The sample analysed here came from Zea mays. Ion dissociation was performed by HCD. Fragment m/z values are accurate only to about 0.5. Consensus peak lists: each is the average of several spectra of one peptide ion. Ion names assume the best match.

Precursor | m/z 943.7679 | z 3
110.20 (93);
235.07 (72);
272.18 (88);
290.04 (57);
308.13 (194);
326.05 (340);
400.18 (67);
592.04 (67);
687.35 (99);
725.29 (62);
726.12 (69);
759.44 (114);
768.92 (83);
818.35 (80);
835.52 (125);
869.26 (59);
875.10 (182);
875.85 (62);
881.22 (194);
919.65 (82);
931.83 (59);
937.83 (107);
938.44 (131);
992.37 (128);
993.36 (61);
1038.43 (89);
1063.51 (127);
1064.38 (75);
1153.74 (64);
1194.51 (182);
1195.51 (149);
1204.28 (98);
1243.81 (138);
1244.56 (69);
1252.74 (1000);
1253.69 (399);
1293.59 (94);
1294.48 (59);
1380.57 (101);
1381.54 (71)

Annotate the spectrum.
{"y2+ +PR": 272.18, "y3+ +K": 400.18, "y6+ +GTE": 687.35, "y9+ +SSM": 992.37, "y10+ +A": 1063.51, "y11+ +M": 1194.51, "y12+ +V": 1293.59, "y13+ +S": 1380.57, "y14++ +H": 759.44, "y19++": 1038.43, "y21++ +TE": 1153.74, "y22++ +T": 1204.28, "y23++ +P": 1252.74, "y23+++": 835.52, "y24+++ +H": 881.22, "b3+ +TSH": 326.05, "b13++": 725.29, "b14++ +S": 768.92, "b17++ +VMA": 919.65, "b3-H2O+": 308.13, "b16-H2O++ or y24-H2O+++": 875.10, "imm(H)": 110.20, "y9+ isotope": 993.36, "y10+ isotope": 1064.38, "y11+ isotope": 1195.51, "y13+ isotope": 1381.54}

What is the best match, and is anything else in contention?
TSHPTTESNQTQHSVMASSMGTEKPR - almost certain, 99%